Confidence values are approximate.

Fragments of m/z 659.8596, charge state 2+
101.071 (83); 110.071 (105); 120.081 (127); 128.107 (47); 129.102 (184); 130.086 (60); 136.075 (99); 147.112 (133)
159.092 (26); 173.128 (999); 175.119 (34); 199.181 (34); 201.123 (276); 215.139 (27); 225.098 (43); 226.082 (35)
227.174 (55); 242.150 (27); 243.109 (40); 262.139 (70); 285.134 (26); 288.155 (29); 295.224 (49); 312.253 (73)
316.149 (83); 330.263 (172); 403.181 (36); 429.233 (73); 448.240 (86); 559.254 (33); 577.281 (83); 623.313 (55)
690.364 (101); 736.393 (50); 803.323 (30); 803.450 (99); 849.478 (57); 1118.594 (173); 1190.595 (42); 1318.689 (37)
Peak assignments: y1+ = 147.112, y2+ = 262.139, y4+ = 448.240, y5+ = 577.281, y6+ = 690.364, y7+ = 803.450, y10+ = 1118.594, b2+ = 201.123, b3+ = 288.155, b4+ = 403.181, y1-H2O+ = 129.102, y1-NH3+ = 130.086, a2+ = 173.128, internal IL-CO = 199.181, internal IL = 227.174, internal SDI = 316.149, internal SDIL = 429.233
Proposed peptide: TVSDILIESVDK
Assignment confidence: 99%
Monoisotopic mass: 1317.7028 Da | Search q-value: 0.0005 | Protein match: Ylh47 protein (DASC09_059450, A0AAV5QV84) | Location: 193-204 | Residues whose order the peaks leave open: T1-V2, S9-V10

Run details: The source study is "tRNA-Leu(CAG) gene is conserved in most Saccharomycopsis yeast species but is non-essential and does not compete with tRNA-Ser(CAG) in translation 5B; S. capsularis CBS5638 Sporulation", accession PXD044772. organism=Saccharomycopsis capsularis. The study asks whether the conserved tRNA-Leu(CAG) gene in Saccharomycopsis yeasts causes CUG codons to be read as leucine as well as serine, especially during meiosis and sporulation. This dataset holds label-free proteomics of sporulating Saccharomycopsis capsularis CBS5638 cultures, processed either as column-fractionated peptides or as whole cell lysates. The aim is to detect which amino acid is found at CUG codon sites. The peptides result from digestion with trypsin. Tandem mass spectra were obtained on Q Exactive. These are deconvoluted peaks, so an ion of higher charge, the precursor included, can appear at its 1+ m/z.